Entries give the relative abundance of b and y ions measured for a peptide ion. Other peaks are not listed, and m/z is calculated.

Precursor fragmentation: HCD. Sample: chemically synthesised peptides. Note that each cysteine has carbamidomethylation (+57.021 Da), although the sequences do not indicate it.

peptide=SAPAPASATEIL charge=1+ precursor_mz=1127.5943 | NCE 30
256.1292 | 93 b3
327.1663 | 100 b4
424.2191 | 38 b5
495.2562 | 79 b6
582.2882 | 26 b7
801.4352 | 91 y8
883.4156 | 41 b10
969.5251 | 55 y10
996.4996 | 30 b11

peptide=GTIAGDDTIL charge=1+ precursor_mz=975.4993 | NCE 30
245.1860 | 22 y2
272.1605 | 100 b3
343.1976 | 100 b4
400.2191 | 28 b5
515.2460 | 47 b6
630.2729 | 28 b7
731.3206 | 81 b8
844.4047 | 31 b9

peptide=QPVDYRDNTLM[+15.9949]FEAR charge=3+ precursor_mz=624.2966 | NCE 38
175.1190 | 44 y1
226.1186 | 3 b2
246.1561 | 100 y2
325.1870 | 2 b3
335.1549 | 2 y5 2+
375.1987 | 15 y3
380.1928 | 2 b6 2+
522.2671 | 55 y4
634.8062 | 13 y10 2+
669.3025 | 38 y5
716.3379 | 17 y11 2+
759.3784 | 2 b6
773.8514 | 7 y12 2+
782.3865 | 9 y6
823.3856 | 5 y13 2+
874.4053 | 3 b7
997.4772 | 1 y8
1112.5040 | 2 y9

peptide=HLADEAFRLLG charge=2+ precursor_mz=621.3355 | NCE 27
189.1234 | 2 y2
251.1503 | 100 b2
322.1874 | 9 b3
437.2143 | 9 b4
458.3085 | 2 y4
470.7354 | 6 b8 2+
527.2775 | 9 b9 2+
566.2569 | 4 b5
583.8195 | 21 b10 2+
605.3770 | 4 y5
637.2940 | 3 b6
676.4141 | 7 y6
784.3624 | 1 b7
805.4567 | 14 y7
920.4836 | 17 y8
991.5208 | 98 y9
1104.6047 | 28 y10

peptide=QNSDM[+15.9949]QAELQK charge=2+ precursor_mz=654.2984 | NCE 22
147.1128 | 91 y1
243.1088 | 53 b2
275.1714 | 71 y2
330.1408 | 11 b3
388.2554 | 100 y3
432.2182 | 12 y7 2+
445.1678 | 9 b4
489.7317 | 14 y8 2+
517.2980 | 80 y4
533.2477 | 33 y9 2+
588.3351 | 71 y5
590.2692 | 16 y10 2+
592.2031 | 17 b5
716.3937 | 54 y6
720.2617 | 5 b6
791.2988 | 8 b7
863.4291 | 30 y7
920.3414 | 14 b8
978.4561 | 23 y8
1033.4255 | 12 b9
1065.4882 | 68 y9
1161.4841 | 12 b10
1179.5310 | 7 y10

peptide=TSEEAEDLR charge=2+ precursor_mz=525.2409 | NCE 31
175.1190 | 13 y1
189.0870 | 51 b2
288.2030 | 93 y2
302.1585 | 4 y5 2+
318.1296 | 8 b3
403.2299 | 27 y3
447.1722 | 5 b4
474.7171 | 1 y8 2+
518.2093 | 1 b5
532.2725 | 32 y4
603.3097 | 86 y5
732.3522 | 87 y6
861.3948 | 100 y7
948.4269 | 30 y8

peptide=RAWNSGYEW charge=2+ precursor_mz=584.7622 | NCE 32
205.0972 | 53 y1
228.1455 | 2 b2
334.1397 | 4 y2
414.2248 | 4 b3
528.2678 | 7 b4
615.2997 | 7 b5
672.3212 | 47 b6
835.3846 | 57 b7
964.4272 | 100 b8

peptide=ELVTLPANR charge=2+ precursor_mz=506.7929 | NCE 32
175.1190 | 4 y1
229.1295 | 7 y4 2+
243.1339 | 33 b2
285.6715 | 3 y5 2+
289.1619 | 2 y2
342.2024 | 3 b3
360.1990 | 3 y3
443.2500 | 3 b4
457.2518 | 100 y4
570.3358 | 24 y5
653.3868 | 1 b6
671.3835 | 75 y6
770.4519 | 42 y7

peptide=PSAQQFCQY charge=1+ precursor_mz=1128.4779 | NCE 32
185.0921 | 19 b2
256.1292 | 30 b3
310.1397 | 12 y2
384.1878 | 100 b4
470.1704 | 22 y3
512.2463 | 76 b5
617.2388 | 7 y4
659.3148 | 36 b6
745.2974 | 4 y5
819.3454 | 15 b7
947.4040 | 12 b8

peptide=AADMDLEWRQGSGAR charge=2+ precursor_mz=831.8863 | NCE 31
143.0815 | 4 b2
175.1190 | 20 y1
258.1085 | 15 b3
303.1775 | 3 y3
389.1489 | 2 b4
390.2096 | 2 y4
447.2310 | 7 y5
459.2386 | 39 y8 2+
504.1759 | 8 b5
523.7599 | 2 y9 2+
575.2896 | 13 y6
580.3020 | 93 y10 2+
617.2599 | 4 b6
637.8154 | 4 y11 2+
703.3357 | 100 y12 2+
731.3907 | 1 y7
746.3026 | 5 b7
760.8492 | 9 y13 2+
796.3677 | 2 y14 2+
917.4700 | 4 y8
1088.4829 | 5 b9
1488.6536 | 4 b14

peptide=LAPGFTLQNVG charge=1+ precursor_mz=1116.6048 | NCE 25
417.2092 | 3 y4
486.2711 | 1 b5
530.2933 | 1 y5
587.3188 | 5 b6
631.3409 | 1 y6
700.4028 | 9 b7
828.4614 | 12 b8
932.4836 | 100 y9
942.5043 | 10 b9
1003.5208 | 3 y10
1041.5728 | 30 b10

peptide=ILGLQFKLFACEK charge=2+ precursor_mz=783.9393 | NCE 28
284.1969 | 67 b3
670.8552 | 100 y11 2+
727.3972 | 100 y12 2+
767.3756 | 33 y6
1042.5391 | 33 y8

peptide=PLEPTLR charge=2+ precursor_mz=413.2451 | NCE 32
175.1190 | 21 y1
211.1441 | 39 b2
243.6554 | 3 y4 2+
288.2030 | 4 y2
340.1867 | 10 b3
389.2507 | 3 y3
486.3035 | 100 y4
615.3461 | 58 y5
728.4301 | 52 y6

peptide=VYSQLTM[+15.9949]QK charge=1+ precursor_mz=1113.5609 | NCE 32
422.2068 | 77 y3
478.2296 | 11 b4
523.2545 | 100 y4
591.3137 | 28 b5
636.3385 | 47 y5
692.3614 | 20 b6
764.3971 | 26 y6
839.3968 | 29 b7
851.4291 | 59 y7
967.4553 | 39 b8